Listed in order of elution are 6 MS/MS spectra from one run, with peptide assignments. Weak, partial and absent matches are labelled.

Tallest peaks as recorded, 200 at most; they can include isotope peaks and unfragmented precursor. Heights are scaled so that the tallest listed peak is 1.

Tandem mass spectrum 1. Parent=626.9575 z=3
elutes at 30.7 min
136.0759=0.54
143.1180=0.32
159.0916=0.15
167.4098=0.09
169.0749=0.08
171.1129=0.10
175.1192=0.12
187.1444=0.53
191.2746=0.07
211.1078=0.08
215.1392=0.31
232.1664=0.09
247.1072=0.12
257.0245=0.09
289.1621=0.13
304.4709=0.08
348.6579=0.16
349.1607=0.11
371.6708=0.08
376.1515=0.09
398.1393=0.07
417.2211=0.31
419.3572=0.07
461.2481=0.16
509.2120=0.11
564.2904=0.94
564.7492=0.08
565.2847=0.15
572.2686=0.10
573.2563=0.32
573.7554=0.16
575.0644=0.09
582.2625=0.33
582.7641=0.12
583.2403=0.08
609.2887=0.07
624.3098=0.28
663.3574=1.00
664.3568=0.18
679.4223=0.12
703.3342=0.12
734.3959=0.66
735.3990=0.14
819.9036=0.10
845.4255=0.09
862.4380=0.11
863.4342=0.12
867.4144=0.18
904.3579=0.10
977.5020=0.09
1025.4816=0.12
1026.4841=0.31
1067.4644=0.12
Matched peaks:
y5	663.36
y4	564.29
y6	734.40
a2	187.14
int. AV-CO	143.12
b2	215.14
y3	417.22
y5 isotope	664.36
y6 isotope	735.40
y2	289.16
y1	175.12
b5	572.27
int. AV	171.11
y7-NH3	845.43
Leading candidate: TLN(deam)NQTDN(deam)NQAVFQNR - unlikely or TLN(deam)NQTDNN(deam)QAVFQNR - unlikely or TLNN(deam)QTDN(deam)NQAVFQNR - unlikely or TLNN(deam)QTDNN(deam)QAVFQNR - unlikely

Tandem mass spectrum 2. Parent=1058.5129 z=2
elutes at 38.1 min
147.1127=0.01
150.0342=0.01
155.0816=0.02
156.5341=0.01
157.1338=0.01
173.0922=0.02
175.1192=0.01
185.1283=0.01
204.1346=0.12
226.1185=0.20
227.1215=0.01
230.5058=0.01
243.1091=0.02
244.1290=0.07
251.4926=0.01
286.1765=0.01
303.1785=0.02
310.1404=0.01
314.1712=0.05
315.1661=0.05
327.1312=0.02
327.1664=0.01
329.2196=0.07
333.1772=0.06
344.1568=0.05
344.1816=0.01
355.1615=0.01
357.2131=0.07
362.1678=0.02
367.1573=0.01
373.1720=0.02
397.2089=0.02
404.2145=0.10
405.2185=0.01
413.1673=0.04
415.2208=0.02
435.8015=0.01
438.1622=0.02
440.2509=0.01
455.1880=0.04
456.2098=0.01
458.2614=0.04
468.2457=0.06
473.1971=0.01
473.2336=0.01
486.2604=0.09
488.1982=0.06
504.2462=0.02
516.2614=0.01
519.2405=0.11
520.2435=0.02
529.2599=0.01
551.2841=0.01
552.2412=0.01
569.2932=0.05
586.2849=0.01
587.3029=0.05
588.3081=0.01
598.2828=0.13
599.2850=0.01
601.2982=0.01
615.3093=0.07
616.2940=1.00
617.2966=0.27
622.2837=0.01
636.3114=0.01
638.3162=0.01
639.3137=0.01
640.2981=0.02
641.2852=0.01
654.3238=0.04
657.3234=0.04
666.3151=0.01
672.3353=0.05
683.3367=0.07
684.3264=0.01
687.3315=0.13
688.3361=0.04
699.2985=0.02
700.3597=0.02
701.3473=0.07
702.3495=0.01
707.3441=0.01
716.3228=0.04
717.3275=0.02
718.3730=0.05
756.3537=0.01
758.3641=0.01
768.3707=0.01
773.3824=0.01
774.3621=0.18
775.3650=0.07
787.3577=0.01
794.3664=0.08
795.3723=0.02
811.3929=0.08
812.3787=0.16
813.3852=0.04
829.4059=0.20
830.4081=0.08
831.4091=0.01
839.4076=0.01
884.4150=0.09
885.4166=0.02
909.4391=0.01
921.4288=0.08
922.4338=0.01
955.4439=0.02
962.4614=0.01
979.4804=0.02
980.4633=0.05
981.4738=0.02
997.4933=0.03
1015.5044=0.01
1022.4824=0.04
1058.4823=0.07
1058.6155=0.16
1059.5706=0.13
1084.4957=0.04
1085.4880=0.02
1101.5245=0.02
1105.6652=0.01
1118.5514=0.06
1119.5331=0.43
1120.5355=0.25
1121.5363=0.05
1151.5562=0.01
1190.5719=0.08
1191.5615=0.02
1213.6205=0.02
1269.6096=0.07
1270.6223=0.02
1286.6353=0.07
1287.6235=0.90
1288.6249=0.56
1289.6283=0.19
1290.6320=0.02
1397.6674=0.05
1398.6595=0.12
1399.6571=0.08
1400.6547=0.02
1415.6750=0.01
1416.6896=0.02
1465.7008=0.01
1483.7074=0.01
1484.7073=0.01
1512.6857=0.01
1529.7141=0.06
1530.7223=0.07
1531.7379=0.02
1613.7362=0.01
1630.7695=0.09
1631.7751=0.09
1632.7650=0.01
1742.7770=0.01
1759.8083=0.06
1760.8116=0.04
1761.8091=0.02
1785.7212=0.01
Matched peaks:
y6	616.29
y13	1287.62
y13 isotope	1288.62
y11	1119.53
y6 isotope	617.30
y11 isotope	1120.54
b8	829.41
b3-H2O	226.12
y13 2nd isotope	1289.63
y8	774.36
b8-NH3	812.38
y6-H2O	598.28
y7	687.33
y14-NH3	1398.66
y2	204.13
y5	519.24
y4	404.21
y16 isotope	1631.78
y16	1630.77
b5	486.26
b8-H2O	811.39
y14-NH3 isotope	1399.66
b8 isotope	830.41
y9	921.43
y12	1190.57
y13-H2O	1269.61
b3	244.13
y15 isotope	1530.72
y8 isotope	775.37
a4	329.22
b4	357.21
b7-H2O	683.34
b7	701.35
y3	333.18
y15	1529.71
y17	1759.81
b5-H2O	468.25
y3-H2O	315.17
int. TNQ	344.16
int. ALE	314.17
b10-NH3	980.46
b6	587.30
y11 2nd isotope	1121.54
b6-H2O	569.29
y14-H2O	1397.67
b8-NH3 isotope	813.39
y7 isotope	688.34
int. PN(deam)AE	413.17
a5	458.26
y10	1022.48
y17 isotope	1760.81
b10	997.49
y13 3rd isotope	1290.63
b2	173.09
y14-NH3 2nd isotope	1400.65
y17 2nd isotope	1761.81
y11-H2O	1101.52
b10-NH3 isotope	981.47
y5 isotope	520.24
int. NQ	243.11
int. TALE	415.22
y14 isotope	1416.69
int. PTFSA	504.25
y13-H2O isotope	1270.62
y15 2nd isotope	1531.74
b10-H2O	979.48
b2-H2O	155.08
b7-NH3	684.33
y17-NH3	1742.78
int. LET	344.18
y16-NH3	1613.74
int. PAPTFS	601.30
y15-NH3	1512.69
y9 isotope	922.43
int. AL	185.13
y1	147.11
b15-NH3 isotope	1484.71
int. TAL	286.18
b7 isotope	702.35
y8-H2O	756.35
b6 isotope	588.31
y16 2nd isotope	1632.77
int. APN(deam)A	355.16
b8 2nd isotope	831.41
y14	1415.68
b15-NH3	1483.71
int. ETNQ	473.20
int. AL-CO	157.13
b9-NH3	909.44
y6-H2O isotope	599.29
b3-H2O isotope	227.12
y4 isotope	405.22
Leading candidate: ATALETNQPAPTFSAPN(deam)AEGK - confident
Source protein: thioredoxin-dependent peroxiredoxin (bcp, P72697)

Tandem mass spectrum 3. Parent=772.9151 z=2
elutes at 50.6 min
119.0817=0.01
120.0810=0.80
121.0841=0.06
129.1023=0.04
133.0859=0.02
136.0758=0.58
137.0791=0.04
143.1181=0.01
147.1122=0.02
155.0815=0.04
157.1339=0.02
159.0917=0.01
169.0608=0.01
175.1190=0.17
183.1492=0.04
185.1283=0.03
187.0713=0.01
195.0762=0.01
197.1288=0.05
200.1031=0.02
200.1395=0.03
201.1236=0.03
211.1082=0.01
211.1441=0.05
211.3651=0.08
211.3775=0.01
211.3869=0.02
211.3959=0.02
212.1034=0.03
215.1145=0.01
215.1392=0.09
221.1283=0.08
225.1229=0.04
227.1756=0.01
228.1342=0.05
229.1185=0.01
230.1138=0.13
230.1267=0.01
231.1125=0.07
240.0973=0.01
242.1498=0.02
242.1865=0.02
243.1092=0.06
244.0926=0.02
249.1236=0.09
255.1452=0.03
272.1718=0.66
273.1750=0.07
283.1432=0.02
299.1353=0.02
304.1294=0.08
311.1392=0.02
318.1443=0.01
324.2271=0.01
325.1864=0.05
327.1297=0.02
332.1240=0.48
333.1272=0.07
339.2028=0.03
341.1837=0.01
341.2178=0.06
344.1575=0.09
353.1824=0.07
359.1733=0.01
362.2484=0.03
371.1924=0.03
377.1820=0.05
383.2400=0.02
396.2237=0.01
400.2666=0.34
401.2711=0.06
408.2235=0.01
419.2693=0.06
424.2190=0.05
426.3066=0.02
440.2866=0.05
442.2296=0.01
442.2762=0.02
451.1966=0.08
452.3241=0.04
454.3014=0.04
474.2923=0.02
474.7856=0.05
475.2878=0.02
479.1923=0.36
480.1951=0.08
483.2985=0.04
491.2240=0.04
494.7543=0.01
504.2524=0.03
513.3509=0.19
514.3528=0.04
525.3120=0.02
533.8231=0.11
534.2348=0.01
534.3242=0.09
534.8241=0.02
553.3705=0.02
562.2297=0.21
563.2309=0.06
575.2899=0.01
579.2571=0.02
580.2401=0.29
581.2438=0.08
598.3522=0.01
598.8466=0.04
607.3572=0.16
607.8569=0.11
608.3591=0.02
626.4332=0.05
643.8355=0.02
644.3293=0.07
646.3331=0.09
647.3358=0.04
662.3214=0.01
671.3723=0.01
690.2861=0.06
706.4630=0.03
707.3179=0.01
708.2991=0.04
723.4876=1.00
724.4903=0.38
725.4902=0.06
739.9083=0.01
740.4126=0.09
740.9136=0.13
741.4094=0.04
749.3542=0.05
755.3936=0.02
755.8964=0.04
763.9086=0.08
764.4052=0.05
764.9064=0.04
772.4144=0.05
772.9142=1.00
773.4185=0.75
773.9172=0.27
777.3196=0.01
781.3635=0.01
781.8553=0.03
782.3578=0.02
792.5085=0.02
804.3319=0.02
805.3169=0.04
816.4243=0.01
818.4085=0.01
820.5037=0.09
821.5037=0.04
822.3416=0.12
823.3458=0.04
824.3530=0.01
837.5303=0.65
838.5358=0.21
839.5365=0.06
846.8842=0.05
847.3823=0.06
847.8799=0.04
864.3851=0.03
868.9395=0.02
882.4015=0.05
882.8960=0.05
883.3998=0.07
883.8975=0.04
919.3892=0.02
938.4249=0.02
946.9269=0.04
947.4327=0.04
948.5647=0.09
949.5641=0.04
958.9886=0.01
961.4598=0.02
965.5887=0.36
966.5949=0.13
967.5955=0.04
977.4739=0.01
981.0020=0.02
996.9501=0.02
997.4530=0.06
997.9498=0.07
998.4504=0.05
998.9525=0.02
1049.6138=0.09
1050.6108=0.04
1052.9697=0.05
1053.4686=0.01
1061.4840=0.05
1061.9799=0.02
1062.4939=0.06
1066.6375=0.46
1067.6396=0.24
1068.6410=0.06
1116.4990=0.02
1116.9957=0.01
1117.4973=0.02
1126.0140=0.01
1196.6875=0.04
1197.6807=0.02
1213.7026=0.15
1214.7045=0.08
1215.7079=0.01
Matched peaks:
precursor++	772.91
y6	723.49
immonium F	120.08
precursor++ isotope	773.42
y2	272.17
y7	837.53
immonium Y	136.08
b3	332.12
y9	1066.64
y6 isotope	724.49
y8	965.59
b4	479.19
y3	400.27
b5	580.24
precursor++ 2nd isotope	773.92
y9 isotope	1067.64
b5-H2O	562.23
y7 isotope	838.54
y4	513.35
y1	175.12
y10++	607.36
y10	1213.70
y8 isotope	966.59
int. TQ	230.11
b7	822.34
y9++	533.82
y10++ isotope	607.86
y9++ isotope	534.32
y8-NH3	948.56
y7-NH3	820.50
int. TQN	344.16
y9-NH3	1049.61
int. FT	249.12
b4 isotope	480.20
a3	304.13
y10 isotope	1214.70
b5 isotope	581.24
a4	451.20
precursor-H2O++	763.91
int. FT-CO	221.13
b3 isotope	333.13
int. FT-H2O	231.11
y2 isotope	273.18
y3 isotope	401.27
y6 2nd isotope	725.49
y7++	419.27
int. QN	243.11
immonium F isotope	121.08
b6-H2O	690.29
b5-H2O isotope	563.23
y7 2nd isotope	839.54
y9 2nd isotope	1068.64
y5	626.43
int. NPI	325.19
precursor-H2O++ isotope	764.41
int. PI	211.14
y8-NH3++	474.79
int. FTQ	377.18
y8-NH3 isotope	949.56
y9-NH3 isotope	1050.61
int. PI-CO	183.15
b6	708.30
b7 isotope	823.35
precursor-H2O++ 2nd isotope	764.91
y10-NH3++	598.85
y4 isotope	514.35
y8++	483.30
immonium Y isotope	137.08
y8 2nd isotope	967.60
y10-NH3	1196.69
y7-NH3 isotope	821.50
int. PILK	452.32
b7-NH3	805.32
int. FTQN	491.22
y6-NH3	706.46
int. NP	212.10
y2-NH3	255.15
y6++	362.25
int. YF	311.14
b8	919.39
y10++ 2nd isotope	608.36
b7-H2O	804.33
int. LK	242.19
int. YF-CO	283.14
y8-NH3++ isotope	475.29
y9++ 2nd isotope	534.82
y3-NH3	383.24
y10-NH3 isotope	1197.68
y9-NH3++	525.31
y10-H2O++	598.35
b2	169.06
int. IL	227.18
b7 2nd isotope	824.35
int. FTQ-H2O	359.17
int. QN-CO	215.11
int. PIL	324.23
y10 2nd isotope	1215.71
Leading candidate: AN(-nh3)YFTQNPILKPR - likely

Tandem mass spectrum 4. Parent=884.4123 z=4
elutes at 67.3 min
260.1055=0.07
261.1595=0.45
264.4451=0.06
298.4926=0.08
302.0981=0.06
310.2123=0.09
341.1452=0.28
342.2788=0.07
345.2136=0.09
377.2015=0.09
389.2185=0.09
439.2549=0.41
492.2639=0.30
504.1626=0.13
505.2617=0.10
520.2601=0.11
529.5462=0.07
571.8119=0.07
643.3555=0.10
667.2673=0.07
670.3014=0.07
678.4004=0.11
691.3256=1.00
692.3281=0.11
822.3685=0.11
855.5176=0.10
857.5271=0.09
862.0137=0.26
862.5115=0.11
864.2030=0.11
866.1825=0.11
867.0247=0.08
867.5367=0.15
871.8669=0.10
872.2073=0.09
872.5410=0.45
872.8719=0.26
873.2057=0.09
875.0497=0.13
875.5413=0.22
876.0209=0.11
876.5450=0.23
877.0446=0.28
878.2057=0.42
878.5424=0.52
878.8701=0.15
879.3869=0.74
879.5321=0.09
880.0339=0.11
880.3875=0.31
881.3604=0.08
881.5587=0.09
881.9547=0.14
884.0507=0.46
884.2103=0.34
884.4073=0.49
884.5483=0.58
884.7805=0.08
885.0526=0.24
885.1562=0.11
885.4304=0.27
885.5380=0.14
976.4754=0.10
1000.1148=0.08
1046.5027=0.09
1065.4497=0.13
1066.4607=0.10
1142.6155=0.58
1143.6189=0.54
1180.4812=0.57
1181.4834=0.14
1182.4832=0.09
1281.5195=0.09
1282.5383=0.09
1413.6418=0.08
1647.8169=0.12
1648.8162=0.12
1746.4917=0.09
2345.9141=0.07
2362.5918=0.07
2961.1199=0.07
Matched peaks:
y6	691.33
y8	879.39
y11	1180.48
precursor++++	884.41
b2	261.16
y8 isotope	880.39
a5	492.26
int. PEN	341.15
b16-H2O++	881.95
y11 isotope	1181.48
y10	1065.45
y6 isotope	692.33
y7	822.37
b5	520.26
y10 isotope	1066.46
y4	505.26
y12	1281.52
y3	377.20
y11 2nd isotope	1182.48
b27-H2O++	1413.64
int. PENLTD	670.30
int. MGA	260.11
int. N(deam)GE	302.10
Leading candidate: FLMGAPENLTDLLLHDGLTDSTN(deam)GEGMGEQTEK - probable
Source protein: Acetyl-CoA acetyltransferase (phaA, P73825)

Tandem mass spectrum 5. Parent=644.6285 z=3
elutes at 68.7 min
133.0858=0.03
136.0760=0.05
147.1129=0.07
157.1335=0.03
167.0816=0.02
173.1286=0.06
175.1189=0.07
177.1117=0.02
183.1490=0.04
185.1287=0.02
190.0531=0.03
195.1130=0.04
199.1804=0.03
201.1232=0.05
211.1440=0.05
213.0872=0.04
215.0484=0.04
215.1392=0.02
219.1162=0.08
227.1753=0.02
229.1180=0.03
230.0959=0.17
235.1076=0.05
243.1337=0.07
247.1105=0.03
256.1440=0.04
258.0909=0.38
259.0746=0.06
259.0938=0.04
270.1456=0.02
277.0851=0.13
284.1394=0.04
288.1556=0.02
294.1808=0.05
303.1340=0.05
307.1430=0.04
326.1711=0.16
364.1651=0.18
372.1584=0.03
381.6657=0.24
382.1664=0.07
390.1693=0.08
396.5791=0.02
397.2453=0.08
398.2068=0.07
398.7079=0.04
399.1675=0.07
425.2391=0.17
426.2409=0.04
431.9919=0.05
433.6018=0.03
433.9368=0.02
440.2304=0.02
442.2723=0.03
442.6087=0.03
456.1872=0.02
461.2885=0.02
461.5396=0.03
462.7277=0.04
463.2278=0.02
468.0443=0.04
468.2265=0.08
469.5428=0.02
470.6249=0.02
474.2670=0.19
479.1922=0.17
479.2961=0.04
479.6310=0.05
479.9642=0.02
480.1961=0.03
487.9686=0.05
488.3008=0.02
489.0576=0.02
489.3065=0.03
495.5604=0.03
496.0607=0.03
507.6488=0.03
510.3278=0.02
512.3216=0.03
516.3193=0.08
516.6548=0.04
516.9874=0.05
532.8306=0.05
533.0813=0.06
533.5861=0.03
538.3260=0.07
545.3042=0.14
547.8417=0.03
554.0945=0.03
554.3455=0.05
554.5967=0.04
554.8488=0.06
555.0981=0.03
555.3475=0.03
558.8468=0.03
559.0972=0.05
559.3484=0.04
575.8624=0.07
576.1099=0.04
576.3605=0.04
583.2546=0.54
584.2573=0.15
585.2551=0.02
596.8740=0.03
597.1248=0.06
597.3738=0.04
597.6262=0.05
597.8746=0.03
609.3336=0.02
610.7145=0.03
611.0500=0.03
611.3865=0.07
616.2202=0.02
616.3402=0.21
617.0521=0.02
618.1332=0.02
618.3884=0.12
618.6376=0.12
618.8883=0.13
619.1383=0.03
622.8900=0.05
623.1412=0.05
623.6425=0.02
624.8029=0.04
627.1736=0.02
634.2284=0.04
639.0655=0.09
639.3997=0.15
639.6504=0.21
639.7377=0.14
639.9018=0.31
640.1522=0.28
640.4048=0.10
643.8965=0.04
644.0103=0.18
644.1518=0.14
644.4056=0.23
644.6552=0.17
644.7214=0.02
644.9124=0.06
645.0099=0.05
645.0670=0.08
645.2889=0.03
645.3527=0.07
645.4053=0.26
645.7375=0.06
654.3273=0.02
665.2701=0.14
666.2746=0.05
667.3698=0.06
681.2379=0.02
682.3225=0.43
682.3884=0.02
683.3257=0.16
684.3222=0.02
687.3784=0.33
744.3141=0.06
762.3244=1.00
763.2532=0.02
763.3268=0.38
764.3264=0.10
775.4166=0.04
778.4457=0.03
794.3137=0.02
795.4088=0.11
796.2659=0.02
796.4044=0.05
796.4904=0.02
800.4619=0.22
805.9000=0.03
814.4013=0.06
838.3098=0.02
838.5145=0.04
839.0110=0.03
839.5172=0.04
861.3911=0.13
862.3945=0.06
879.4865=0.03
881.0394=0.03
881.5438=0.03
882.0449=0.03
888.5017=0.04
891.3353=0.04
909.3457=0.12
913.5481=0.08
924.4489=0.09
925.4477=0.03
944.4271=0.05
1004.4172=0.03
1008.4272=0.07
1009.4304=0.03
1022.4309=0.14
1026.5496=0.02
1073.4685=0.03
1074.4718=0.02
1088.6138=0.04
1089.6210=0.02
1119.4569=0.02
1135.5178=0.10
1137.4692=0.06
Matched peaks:
y6	762.32
b5	583.25
b6	682.32
y6 isotope	763.33
b2	258.09
y6++	381.67
y3	364.17
y4	479.19
int. PLDV	425.24
a2	230.10
int. PLD	326.17
b6 isotope	683.33
b5 isotope	584.26
y5	665.27
y7	861.39
b7	795.41
y6 2nd isotope	764.33
b8	924.45
int. LEM(ox)	390.17
b4	468.23
y6++ isotope	382.17
int. PLDVL	538.33
y8	1008.43
y1	147.11
int. PWD	399.17
y6-H2O	744.31
int. PLDVLE	667.37
y7 isotope	862.39
y9	1137.47
y8-CH4SO	944.43
y5 isotope	666.27
int. PLDV isotope	426.24
b2 isotope	259.09
y2	307.14
int. LEM(ox)-H2O	372.16
y8 isotope	1009.43
b8 isotope	925.45
y9-CH4SO	1073.47
y9-CH4SO isotope	1074.47
a4	440.23
int. PWDGC(cam)	616.22
b5 2nd isotope	585.26
a6	654.33
int. PWDG	456.19
y9-H2O	1119.46
Leading candidate: (+26)-AC(cam)PLDVLEM(ox)VPWDGC(cam)K - probable
Source protein: Photosystem I iron-sulfur center (psaC, P32422)

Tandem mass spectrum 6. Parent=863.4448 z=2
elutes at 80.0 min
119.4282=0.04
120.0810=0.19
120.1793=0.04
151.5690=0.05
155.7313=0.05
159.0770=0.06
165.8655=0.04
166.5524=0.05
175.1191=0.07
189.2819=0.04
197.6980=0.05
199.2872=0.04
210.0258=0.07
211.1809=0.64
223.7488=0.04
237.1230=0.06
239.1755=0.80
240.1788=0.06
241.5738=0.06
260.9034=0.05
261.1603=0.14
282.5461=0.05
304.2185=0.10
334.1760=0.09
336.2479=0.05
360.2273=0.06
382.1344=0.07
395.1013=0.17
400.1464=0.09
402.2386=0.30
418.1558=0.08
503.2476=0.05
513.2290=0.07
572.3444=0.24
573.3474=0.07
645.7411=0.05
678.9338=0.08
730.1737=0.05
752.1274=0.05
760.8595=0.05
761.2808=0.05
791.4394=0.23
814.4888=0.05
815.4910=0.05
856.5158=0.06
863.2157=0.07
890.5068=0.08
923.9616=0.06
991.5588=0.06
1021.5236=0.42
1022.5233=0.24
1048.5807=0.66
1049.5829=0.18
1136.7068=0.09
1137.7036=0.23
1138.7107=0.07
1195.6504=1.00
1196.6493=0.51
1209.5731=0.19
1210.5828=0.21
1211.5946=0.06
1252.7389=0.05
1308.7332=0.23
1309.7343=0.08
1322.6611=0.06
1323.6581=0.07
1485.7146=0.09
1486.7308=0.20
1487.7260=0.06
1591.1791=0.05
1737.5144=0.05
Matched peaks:
y10	1195.65
y9	1048.58
y10 isotope	1196.65
y11	1308.73
y6	791.44
b12	1210.58
immonium F	120.08
y9 isotope	1049.58
b5-H2O	400.15
b5	418.16
y7	890.51
y11 isotope	1309.73
y1	175.12
b6-H2O	513.23
b13	1323.66
b12 isotope	1211.59
y8	991.56
Leading candidate: GN(deam)SSAIFGTVFQLLDR - probable
Source protein: LlaI.2 protein (llaI.2, P72665)

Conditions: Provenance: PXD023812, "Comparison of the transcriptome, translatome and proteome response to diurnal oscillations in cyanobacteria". The sample under study is from Synechocystis sp. PCC 6803 substr. GT-I. Sample details: strain: PCC 6803 substrain GT-I; material: cells; medium: BG-11; setting: turbidostat photobioreactor, artificial day-night light regime, 7% CO2. Cleavage enzyme: trypsin. These are HCD spectra acquired on Q Exactive HF.